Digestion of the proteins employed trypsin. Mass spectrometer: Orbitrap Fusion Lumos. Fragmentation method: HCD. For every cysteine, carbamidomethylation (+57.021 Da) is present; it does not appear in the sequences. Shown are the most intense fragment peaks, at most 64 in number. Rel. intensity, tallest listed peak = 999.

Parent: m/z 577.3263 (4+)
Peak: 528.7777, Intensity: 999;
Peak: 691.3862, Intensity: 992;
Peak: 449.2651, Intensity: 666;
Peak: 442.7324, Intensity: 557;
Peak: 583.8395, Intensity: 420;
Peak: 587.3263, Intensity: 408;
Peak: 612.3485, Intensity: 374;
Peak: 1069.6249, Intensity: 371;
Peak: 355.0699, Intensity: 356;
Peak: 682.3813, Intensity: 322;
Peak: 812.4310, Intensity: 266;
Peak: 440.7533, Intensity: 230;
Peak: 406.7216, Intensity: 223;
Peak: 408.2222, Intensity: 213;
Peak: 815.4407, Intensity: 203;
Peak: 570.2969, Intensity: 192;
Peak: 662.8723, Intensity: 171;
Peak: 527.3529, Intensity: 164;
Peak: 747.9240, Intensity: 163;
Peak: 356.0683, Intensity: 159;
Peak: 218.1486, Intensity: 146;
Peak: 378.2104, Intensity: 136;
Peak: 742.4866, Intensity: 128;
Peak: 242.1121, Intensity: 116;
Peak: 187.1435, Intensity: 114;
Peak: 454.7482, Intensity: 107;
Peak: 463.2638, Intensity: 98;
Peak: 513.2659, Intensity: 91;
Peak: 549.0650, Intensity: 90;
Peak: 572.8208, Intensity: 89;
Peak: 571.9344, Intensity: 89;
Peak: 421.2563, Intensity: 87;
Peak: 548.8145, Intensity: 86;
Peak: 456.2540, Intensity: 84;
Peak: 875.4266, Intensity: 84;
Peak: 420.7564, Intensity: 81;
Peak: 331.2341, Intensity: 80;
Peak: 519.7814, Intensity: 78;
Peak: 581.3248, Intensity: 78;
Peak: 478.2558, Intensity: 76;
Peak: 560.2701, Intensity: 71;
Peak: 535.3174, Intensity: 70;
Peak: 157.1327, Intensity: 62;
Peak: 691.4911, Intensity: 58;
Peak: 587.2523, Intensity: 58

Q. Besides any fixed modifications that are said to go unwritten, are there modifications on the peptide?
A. Yes, list a diglycine remnant of ubiquitin on K6.

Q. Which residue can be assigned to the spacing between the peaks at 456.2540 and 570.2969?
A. A gap of 114.0429 fits asparagine (N), residue mass 114.0429.

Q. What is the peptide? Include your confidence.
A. VRAENK[GG]IGTGPPTESKPVIAK
How sure: 0.99

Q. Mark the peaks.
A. 691.3862 -> y_14++; 583.8395 -> y_11++; 612.3485 -> y_12++; 1069.6249 -> y_10+; 682.3813 -> y_14-H2O++; 812.4310 -> b_6+; 406.7216 -> b_6++; 570.2969 -> b_5+; 662.8723 -> y_13++; 527.3529 -> y_5+; 747.9240 -> y_15++; 218.1486 -> y_2+; 742.4866 -> y_7+; 454.7482 -> b_7-NH3++; 463.2638 -> b_7++; 572.8208 -> prec-H2O++++; 456.2540 -> b_4+; 331.2341 -> y_3+; 535.3174 -> y_10++

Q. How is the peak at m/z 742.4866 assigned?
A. m/z 742.4866 represents y_7+, namely the last 7 residues (SKPVIAK), charge 1+.

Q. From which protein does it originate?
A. Titin (Ttn, A2ASS6), residues 20159 to 20179.

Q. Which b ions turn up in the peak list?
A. b4, b5, b6 and b7.

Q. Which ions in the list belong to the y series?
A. y2, y3, y5, y7, y10, y11, y12, y13, y14 and y15.